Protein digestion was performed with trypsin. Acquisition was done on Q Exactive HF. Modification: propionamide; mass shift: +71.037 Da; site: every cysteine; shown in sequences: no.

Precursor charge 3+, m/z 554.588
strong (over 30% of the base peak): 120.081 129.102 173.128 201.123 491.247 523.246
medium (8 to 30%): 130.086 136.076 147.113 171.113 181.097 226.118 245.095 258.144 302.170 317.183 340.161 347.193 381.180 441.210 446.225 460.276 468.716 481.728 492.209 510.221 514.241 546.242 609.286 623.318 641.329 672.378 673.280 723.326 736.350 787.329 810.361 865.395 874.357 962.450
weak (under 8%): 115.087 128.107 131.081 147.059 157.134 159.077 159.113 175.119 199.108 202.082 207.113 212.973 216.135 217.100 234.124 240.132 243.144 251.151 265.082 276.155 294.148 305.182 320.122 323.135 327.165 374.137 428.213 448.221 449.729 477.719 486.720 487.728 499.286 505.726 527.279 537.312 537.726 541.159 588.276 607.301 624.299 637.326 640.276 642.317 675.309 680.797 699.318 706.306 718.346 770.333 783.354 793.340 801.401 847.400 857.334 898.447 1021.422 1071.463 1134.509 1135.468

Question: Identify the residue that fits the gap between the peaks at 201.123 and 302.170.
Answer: The gap equals 101.047 and corresponds to threonine (T), which has a residue mass of 101.048.

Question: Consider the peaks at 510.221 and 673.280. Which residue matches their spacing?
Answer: Peak-to-peak difference 163.059; matches tyrosine (Y), residue mass 163.063.

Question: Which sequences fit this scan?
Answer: TVTPQNFSNYESM(+15.99)K
Match probability: 99%

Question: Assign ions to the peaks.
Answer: 120.081 = imm F; 129.102 = y1-H2O; 130.086 = y1-NH3; 136.076 = imm Y; 147.113 = y1; 171.113 = int TP-CO; 173.128 = a2; 181.097 = int TP-H2O; 199.108 = int TP; 201.123 = b2; 202.082 = int SN; 226.118 = int PQ; 294.148 = y2; 302.170 = b3; 317.183 = y3-CH4SO; 327.165 = int TPQ; 340.161 = int PQN; 381.180 = y3; 441.210 = int TPQN; 446.225 = y4-CH4SO; 492.209 = y4-H2O; 499.286 = a5; 510.221 = y4; 527.279 = b5; 609.286 = y5-CH4SO; 623.318 = b6-H2O; 624.299 = b6-NH3; 641.329 = b6; 673.280 = y5; 680.797 = y11^2; 723.326 = y6-CH4SO; 787.329 = y6; 810.361 = y7-CH4SO; 857.334 = y7-NH3; 874.357 = y7; 1021.422 = y8; 1134.509 = b10-H2O; 1135.468 = y9
Further peaks fit a co-eluting peptide: M(+15.99)PEEM(+15.99)LAEK [z=2] - 245.095 = b2; 276.155 = y2; 347.193 = y3; 374.137 = b3; 460.276 = y4; 736.350 = y6; 865.395 = y7; 962.450 = y8